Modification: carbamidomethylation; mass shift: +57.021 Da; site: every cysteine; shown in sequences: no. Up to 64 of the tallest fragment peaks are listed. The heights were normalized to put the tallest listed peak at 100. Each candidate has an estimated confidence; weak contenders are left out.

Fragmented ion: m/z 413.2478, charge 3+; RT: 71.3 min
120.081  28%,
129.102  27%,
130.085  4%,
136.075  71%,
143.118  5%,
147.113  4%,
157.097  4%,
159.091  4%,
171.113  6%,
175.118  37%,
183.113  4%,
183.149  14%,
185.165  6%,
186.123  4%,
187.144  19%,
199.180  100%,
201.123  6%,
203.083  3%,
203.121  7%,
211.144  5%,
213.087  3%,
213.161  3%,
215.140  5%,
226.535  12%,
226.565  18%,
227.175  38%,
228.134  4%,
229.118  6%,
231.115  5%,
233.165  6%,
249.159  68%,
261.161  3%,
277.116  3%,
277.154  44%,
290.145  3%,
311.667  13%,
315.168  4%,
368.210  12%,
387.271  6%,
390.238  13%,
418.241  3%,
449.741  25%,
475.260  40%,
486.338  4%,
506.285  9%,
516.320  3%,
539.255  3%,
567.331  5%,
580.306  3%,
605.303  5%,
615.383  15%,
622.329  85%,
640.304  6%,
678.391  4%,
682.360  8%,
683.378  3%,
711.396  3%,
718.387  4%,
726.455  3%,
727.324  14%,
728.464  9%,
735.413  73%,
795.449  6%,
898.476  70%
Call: ILIYLFGKDR
Confidence: almost certain, 99%
Modifications: none; Elemental formula: C60H96N14O14; Theoretical neutral mass: 1236.7230 Da; Explained intensity: 73%; Cleavages seen: 8 of 9; Taxon: Fervidobacterium pennivorans; Measured neutral mass: 1236.722 Da; Order not shown by the fragments: none
Marked peaks:
a_2 199.180
y_5 622.329
y_6 735.413
Imm-Y 136.075
y_7 898.476
int IY-28 249.159
int IY 277.154
y_4 475.260
b_2 227.175
y_1 175.118
Imm-F 120.081
y_7^2 449.741
int LIY 390.238
y_5^2 311.667
y_6^2 368.210
y_8^2 506.285
int LF-28 233.165
y_5-17 605.303
y_6-17 718.387
int GK 186.123
y_2 290.145
y_3 418.241
int LF 261.161

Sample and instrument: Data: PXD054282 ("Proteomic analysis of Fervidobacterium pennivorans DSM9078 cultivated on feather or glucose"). Species of origin: Fervidobacterium pennivorans DSM 9078. Experimental condition: strain: DSM 9078; genome: CP003260. Digestion protease: trypsin. The mass spectrometer used for acquisition was Orbitrap Exploris 480.